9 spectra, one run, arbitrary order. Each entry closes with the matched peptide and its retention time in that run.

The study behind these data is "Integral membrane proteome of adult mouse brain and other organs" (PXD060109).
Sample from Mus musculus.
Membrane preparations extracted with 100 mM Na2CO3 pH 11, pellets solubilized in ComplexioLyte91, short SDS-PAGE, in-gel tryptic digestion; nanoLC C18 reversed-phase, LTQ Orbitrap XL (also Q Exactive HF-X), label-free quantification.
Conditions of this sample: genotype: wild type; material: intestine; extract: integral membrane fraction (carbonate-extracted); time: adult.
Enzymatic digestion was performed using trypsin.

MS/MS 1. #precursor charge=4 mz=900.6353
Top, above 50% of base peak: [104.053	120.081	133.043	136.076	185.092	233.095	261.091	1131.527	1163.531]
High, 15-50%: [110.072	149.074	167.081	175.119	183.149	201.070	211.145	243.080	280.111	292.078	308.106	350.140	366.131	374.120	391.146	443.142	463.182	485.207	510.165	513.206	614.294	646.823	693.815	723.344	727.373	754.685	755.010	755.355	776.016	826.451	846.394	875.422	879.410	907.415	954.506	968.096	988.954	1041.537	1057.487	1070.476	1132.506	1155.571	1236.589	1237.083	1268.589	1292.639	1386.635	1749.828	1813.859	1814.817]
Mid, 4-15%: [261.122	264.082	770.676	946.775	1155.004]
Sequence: EMMC(cam)FSDYPIPDHYPNYM(ox)HNSQVLEYFR (prob. 0.99)
Assignments: 104.05 -> Imm-M | 110.07 -> Imm-H | 120.08 -> Imm-F | 133.04 -> Imm-C(cam) | 136.08 -> Imm-Y | 175.12 -> y1 | 183.15 -> internal PI-CO | 211.15 -> internal PI | 233.10 -> a2 | 243.08 -> b2-H2O | 261.09 -> b2 | 261.12 -> internal YP | 264.08 -> internal MC(cam)-CO | 280.11 -> internal C(cam)F-CO | 292.08 -> internal MC(cam) | 308.11 -> internal C(cam)F | 366.13 -> internal SDY | 374.12 -> b3-H2O | 463.18 -> internal SDYP | 510.17 -> internal C(cam)FSD | 513.21 -> internal PDHY | 614.29 -> y4 | 646.82 -> y10^2 | 723.34 -> internal PIPDHY | 727.37 -> y5 | 776.02 -> y18^3 | 826.45 -> y6 | 875.42 -> y14-CH4SO^2 | 907.42 -> y14^2 | 954.51 -> y7 | 988.95 -> y15^2 | 1041.54 -> y8 | 1057.49 -> y16^2 | 1131.53 -> y18-CH4SO^2 | 1155.00 -> y18-NH3^2 | 1155.57 -> y9 | 1163.53 -> y18^2 | 1236.59 -> y20-CH4SO^2 | 1237.08 -> y20-CH4SO^2 M+1 | 1268.59 -> y20^2 | 1292.64 -> y10 | 1749.83 -> y14-CH4SO
Retention time: 125.9 min

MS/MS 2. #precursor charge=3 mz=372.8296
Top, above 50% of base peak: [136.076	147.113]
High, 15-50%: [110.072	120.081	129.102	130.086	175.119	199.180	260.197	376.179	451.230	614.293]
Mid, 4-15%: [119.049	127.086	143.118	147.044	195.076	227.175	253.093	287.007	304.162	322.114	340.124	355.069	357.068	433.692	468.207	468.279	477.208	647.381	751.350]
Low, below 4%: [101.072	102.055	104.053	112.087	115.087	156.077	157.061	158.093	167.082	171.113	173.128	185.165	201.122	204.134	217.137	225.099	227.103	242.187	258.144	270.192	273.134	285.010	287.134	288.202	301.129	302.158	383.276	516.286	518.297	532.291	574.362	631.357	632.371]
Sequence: YSDHYFER (prob. 0.99)
Assignments: 102.06 -> Imm-E | 110.07 -> Imm-H | 112.09 -> Imm-R-NH3 | 120.08 -> Imm-F | 136.08 -> Imm-Y | 158.09 -> y1-NH3 | 175.12 -> y1 | 225.10 -> internal DH-CO | 253.09 -> internal DH | 273.13 -> internal HY-CO | 287.13 -> y2-NH3 | 301.13 -> internal HY | 304.16 -> y2 | 322.11 -> internal SDH-H2O | 340.12 -> internal SDH | 376.18 -> y5^2 | 433.69 -> y6^2 | 451.23 -> y3 | 468.21 -> y7-H2O^2 | 477.21 -> y7^2 | 614.29 -> y4 | 751.35 -> y5
Retention time: 50.7 min

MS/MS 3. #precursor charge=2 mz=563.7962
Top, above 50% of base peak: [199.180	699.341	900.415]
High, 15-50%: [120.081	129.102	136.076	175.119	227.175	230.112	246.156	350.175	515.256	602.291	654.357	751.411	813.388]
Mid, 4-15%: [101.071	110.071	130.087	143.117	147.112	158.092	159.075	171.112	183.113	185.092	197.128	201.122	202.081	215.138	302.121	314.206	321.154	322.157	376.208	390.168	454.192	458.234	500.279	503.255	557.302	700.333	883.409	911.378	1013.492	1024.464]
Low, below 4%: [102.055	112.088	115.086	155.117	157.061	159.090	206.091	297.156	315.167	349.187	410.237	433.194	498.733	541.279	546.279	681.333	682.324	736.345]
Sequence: ILSNPSGPDAR (prob. 0.99)
Assignments: 112.09 -> Imm-R-NH3 | 158.09 -> y1-NH3 | 175.12 -> y1 | 183.11 -> internal LS-H2O | 185.09 -> internal PS | 199.18 -> a2 | 201.12 -> internal LS | 202.08 -> internal SN | 227.18 -> b2 | 246.16 -> y2 | 297.16 -> internal LSN-H2O | 314.21 -> b3 | 315.17 -> internal LSN | 350.18 -> y7^2 | 410.24 -> b4-H2O | 454.19 -> internal PSGPD | 458.23 -> y4 | 498.73 -> y10-NH3^2 | 515.26 -> y5 | 602.29 -> y6 | 681.33 -> y7-H2O | 682.32 -> y7-NH3 | 699.34 -> y7 | 813.39 -> y8 | 900.42 -> y9 | 1013.49 -> y10
Retention time: 41.7 min

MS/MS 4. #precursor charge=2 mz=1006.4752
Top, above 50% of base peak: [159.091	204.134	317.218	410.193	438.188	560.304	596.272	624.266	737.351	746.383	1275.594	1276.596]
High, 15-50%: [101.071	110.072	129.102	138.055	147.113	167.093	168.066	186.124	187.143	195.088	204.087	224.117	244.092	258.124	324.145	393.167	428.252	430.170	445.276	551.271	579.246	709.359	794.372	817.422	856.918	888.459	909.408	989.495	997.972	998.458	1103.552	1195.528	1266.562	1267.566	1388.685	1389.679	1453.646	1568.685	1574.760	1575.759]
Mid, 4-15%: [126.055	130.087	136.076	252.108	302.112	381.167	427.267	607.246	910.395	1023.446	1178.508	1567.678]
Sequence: WGGHWLGDNTAAWDQLGK (prob. 0.99)
Assignments: 101.07 -> Imm-Q | 110.07 -> Imm-H | 129.10 -> y1-H2O | 130.09 -> y1-NH3 | 147.11 -> y1 | 159.09 -> Imm-W | 167.09 -> internal GH-CO | 186.12 -> y2-H2O | 195.09 -> internal GH | 204.13 -> y2 | 244.09 -> internal DQ | 252.11 -> internal GGH | 258.12 -> internal AW | 302.11 -> internal WD | 317.22 -> y3 | 324.15 -> internal HW | 381.17 -> internal GHW | 410.19 -> a4 | 427.27 -> y4-H2O | 428.25 -> y4-NH3 | 430.17 -> internal WDQ | 438.19 -> b4 | 445.28 -> y4 | 560.30 -> y5 | 596.27 -> a5 | 624.27 -> b5 | 709.36 -> a6 | 737.35 -> b6 | 746.38 -> y6 | 794.37 -> b7 | 817.42 -> y7 | 888.46 -> y8 | 909.41 -> b8 | 989.50 -> y9 | 1023.45 -> b9 | 1103.55 -> y10 | 1178.51 -> b11-NH3 | 1195.53 -> b11 | 1266.56 -> b12 | 1267.57 -> b12 M+1 | 1275.59 -> y12 | 1276.60 -> y12 M+1 | 1388.69 -> y13 | 1389.68 -> y13 M+1 | 1567.68 -> b14 | 1568.69 -> b14 M+1 | 1574.76 -> y14 | 1575.76 -> y14 M+1
Retention time: 115.8 min

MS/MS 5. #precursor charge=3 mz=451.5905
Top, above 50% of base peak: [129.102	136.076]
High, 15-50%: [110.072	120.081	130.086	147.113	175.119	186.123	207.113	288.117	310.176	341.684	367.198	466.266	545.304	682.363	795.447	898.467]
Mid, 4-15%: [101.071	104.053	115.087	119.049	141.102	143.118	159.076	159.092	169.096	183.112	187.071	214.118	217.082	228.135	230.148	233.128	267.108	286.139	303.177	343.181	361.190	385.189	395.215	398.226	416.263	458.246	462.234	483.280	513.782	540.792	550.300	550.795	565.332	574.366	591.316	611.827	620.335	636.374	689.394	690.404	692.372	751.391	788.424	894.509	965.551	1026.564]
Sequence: INVKFDAVVGYK (prob. 0.99)
Assignments: 120.08 -> Imm-F | 129.10 -> y1-H2O | 130.09 -> y1-NH3 | 136.08 -> Imm-Y | 147.11 -> y1 | 228.14 -> b2 | 286.14 -> internal DAV | 310.18 -> y2 | 367.20 -> y3 | 462.23 -> internal KFDA | 466.27 -> y4 | 513.78 -> y9^2 | 565.33 -> y5 | 611.83 -> y11-NH3^2 | 620.34 -> y11^2 | 636.37 -> y6 | 751.39 -> y7 | 788.42 -> b7 | 898.47 -> y8 | 1026.56 -> y9
Probable second peptide in the scan: TKMPYTDAVIHEIQR, 4+, precursor 451.24. Ions: 175.12 -> y1 | 230.15 -> b2 | 303.18 -> y2 | 361.19 -> b3 | 416.26 -> y3 | 458.25 -> b4 | 545.30 -> y4 | 682.36 -> y5 | 795.45 -> y6 | 894.51 -> y7 | 965.55 -> y8
Retention time: 86.8 min

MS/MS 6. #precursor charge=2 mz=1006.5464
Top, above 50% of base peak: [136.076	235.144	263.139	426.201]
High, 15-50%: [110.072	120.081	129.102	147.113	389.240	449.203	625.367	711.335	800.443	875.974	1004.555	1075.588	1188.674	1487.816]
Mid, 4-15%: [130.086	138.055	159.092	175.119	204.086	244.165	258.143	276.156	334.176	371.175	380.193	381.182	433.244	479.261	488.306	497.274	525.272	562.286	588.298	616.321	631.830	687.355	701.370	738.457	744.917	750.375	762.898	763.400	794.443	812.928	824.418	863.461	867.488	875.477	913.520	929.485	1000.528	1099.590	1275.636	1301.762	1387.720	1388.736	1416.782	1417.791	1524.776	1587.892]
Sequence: YVYVADILAHEIHVLEK (prob. 0.99)
Assignments: 110.07 -> Imm-H | 129.10 -> y1-H2O | 130.09 -> y1-NH3 | 136.08 -> Imm-Y | 147.11 -> y1 | 235.14 -> a2 | 258.14 -> y2-H2O | 263.14 -> b2 | 276.16 -> y2 | 334.18 -> internal YVA | 380.19 -> internal HEI | 389.24 -> y3 | 426.20 -> b3 | 433.24 -> internal VYVA | 449.20 -> internal YVAD | 479.26 -> internal EIHV | 488.31 -> y4 | 497.27 -> a4 | 525.27 -> b4 | 625.37 -> y5 | 711.34 -> b6 | 738.46 -> y6 | 762.90 -> b13^2 | 763.40 -> b13^2 M+1 | 824.42 -> b7 | 867.49 -> y7 | 875.48 -> y15^2 | 1004.56 -> y8 | 1075.59 -> y9 | 1188.67 -> y10 | 1301.76 -> y11 | 1387.72 -> b12 | 1416.78 -> y12 | 1417.79 -> y12 M+1 | 1487.82 -> y13 | 1524.78 -> b13
Retention time: 135.4 min

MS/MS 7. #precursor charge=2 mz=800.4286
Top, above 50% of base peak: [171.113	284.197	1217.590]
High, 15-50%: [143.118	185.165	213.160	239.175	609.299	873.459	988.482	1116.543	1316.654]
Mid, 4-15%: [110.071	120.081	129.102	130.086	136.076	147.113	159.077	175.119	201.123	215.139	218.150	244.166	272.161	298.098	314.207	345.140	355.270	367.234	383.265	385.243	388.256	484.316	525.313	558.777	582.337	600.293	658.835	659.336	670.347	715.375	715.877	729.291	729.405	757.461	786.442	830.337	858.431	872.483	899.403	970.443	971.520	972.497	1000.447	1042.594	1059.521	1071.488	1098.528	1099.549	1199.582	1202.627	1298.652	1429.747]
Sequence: AVLVTGADSGFGHGLAK (prob. 0.99)
Assignments: 110.07 -> Imm-H | 120.08 -> Imm-F | 129.10 -> y1-H2O | 130.09 -> y1-NH3 | 143.12 -> a2 | 147.11 -> y1 | 159.08 -> internal TG | 171.11 -> b2 | 185.17 -> internal VL-CO | 201.12 -> y2-NH3 | 213.16 -> internal VL | 218.15 -> y2 | 284.20 -> b3 | 314.21 -> y3-NH3 | 345.14 -> internal TGAD | 355.27 -> a4 | 383.27 -> b4 | 388.26 -> y4 | 484.32 -> b5 | 525.31 -> y5 | 558.78 -> y12^2 | 582.34 -> y6 | 600.29 -> y13-H2O^2 | 609.30 -> y13^2 | 658.84 -> y14^2 | 659.34 -> y14^2 M+1 | 715.38 -> y15^2 | 715.88 -> y15^2 M+1 | 729.41 -> y7 | 873.46 -> y9 | 988.48 -> y10 | 1059.52 -> y11 | 1098.53 -> y12-H2O | 1116.54 -> y12 | 1199.58 -> y13-H2O | 1217.59 -> y13 | 1298.65 -> y14-H2O | 1316.65 -> y14 | 1429.75 -> y15
Retention time: 78.2 min

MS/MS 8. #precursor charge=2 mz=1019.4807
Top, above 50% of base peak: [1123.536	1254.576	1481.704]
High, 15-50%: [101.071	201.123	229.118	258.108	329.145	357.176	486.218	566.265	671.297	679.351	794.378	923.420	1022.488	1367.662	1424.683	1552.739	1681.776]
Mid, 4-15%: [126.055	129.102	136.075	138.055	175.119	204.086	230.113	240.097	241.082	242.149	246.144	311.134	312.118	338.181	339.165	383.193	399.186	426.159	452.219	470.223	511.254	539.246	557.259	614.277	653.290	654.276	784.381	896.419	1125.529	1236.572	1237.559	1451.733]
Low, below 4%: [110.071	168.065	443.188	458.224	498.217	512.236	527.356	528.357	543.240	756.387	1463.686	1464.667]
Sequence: DIQEAGGIMTVEDLNNYR (prob. 0.99)
Assignments: 101.07 -> Imm-Q | 136.08 -> Imm-Y | 175.12 -> y1 | 201.12 -> a2 | 229.12 -> b2 | 230.11 -> internal QE-CO | 240.10 -> internal QE-H2O | 242.15 -> internal IQ | 258.11 -> internal QE | 311.13 -> internal QEA-H2O | 329.15 -> internal QEA | 338.18 -> y2 | 339.17 -> b3-H2O | 357.18 -> b3 | 458.22 -> a4 | 486.22 -> b4 | 539.25 -> b5-H2O | 557.26 -> b5 | 566.27 -> y4 | 614.28 -> b6 | 653.29 -> b7-H2O | 654.28 -> b7-NH3 | 671.30 -> b7 | 679.35 -> y5 | 756.39 -> a8 | 784.38 -> b8 | 794.38 -> y6 | 896.42 -> y16-H2O^2 | 923.42 -> y7 | 1022.49 -> y8 | 1123.54 -> y9 | 1236.57 -> y10-H2O | 1237.56 -> y10-NH3 | 1254.58 -> y10 | 1367.66 -> y11 | 1424.68 -> y12 | 1463.69 -> y13-H2O | 1464.67 -> y13-NH3 | 1481.70 -> y13 | 1552.74 -> y14 | 1681.78 -> y15
Retention time: 114.3 min

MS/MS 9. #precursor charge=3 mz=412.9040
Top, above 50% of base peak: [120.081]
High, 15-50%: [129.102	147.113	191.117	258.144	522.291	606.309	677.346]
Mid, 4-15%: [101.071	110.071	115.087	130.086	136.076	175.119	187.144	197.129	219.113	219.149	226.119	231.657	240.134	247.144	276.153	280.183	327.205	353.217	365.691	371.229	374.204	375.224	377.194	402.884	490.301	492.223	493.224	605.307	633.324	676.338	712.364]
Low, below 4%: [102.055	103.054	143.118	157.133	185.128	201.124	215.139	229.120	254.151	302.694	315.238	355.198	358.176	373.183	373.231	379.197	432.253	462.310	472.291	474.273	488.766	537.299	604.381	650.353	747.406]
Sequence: FKTLPQFVEK (prob. 0.99)
Assignments: 101.07 -> Imm-Q | 102.06 -> Imm-E | 120.08 -> Imm-F | 129.10 -> y1-H2O | 130.09 -> y1-NH3 | 147.11 -> y1 | 187.14 -> internal TL-CO | 197.13 -> internal TL-H2O | 201.12 -> internal VE-CO | 215.14 -> internal TL | 219.15 -> internal FV-CO | 226.12 -> internal PQ | 229.12 -> internal VE | 247.14 -> internal FV | 258.14 -> y2-H2O | 276.15 -> y2 | 365.69 -> y6-NH3^2 | 373.18 -> internal PQF | 374.20 -> y6^2 | 375.22 -> y3 | 462.31 -> a4 | 472.29 -> b4-H2O | 490.30 -> b4 | 522.29 -> y4 | 633.32 -> y5-NH3 | 650.35 -> y5 | 747.41 -> y6
Retention time: 76.5 min